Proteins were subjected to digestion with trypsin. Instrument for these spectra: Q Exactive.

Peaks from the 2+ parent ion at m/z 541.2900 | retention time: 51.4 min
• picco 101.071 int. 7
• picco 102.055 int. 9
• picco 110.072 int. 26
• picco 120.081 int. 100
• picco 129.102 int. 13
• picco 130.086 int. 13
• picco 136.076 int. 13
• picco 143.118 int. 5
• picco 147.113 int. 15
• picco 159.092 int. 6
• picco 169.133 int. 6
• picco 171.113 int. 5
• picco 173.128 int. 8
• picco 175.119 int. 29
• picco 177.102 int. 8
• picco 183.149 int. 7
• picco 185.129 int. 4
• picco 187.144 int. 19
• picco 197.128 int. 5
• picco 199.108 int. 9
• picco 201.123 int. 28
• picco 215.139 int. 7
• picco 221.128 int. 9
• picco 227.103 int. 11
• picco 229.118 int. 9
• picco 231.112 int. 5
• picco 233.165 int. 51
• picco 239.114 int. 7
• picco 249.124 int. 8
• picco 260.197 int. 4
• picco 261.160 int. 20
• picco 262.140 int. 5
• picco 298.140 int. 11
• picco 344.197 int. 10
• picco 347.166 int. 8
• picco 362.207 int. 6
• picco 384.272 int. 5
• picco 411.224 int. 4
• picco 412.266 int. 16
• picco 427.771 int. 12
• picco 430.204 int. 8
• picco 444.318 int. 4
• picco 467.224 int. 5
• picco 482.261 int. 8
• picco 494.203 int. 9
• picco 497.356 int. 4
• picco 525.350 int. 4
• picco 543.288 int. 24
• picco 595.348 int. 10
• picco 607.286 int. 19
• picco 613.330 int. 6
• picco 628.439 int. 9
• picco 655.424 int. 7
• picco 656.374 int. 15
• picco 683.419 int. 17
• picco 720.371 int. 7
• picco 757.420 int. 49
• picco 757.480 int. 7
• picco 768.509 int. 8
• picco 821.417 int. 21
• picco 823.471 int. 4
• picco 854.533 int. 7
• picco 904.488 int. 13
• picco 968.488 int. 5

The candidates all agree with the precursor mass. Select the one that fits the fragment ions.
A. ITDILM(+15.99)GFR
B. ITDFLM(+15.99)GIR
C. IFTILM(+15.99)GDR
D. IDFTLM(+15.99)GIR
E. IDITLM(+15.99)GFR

Result: C, IFTILM(+15.99)GDR. The b and y ions that match come to 3 for A, 3 for B, 9 for C, 3 for D and 3 for E.

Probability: 0.99
Interpreted peaks: immonium F 120.081, a2 233.165, y7-64 757.420, y1 175.119, y5-64 543.288, y7 821.417, b2 261.160, y5 607.286, y6-64 656.374, y8-64 904.488, b3-18 344.197, y4 494.203, y3 347.166, y4-64 430.204, y6 720.371, b3 362.207, y8 968.488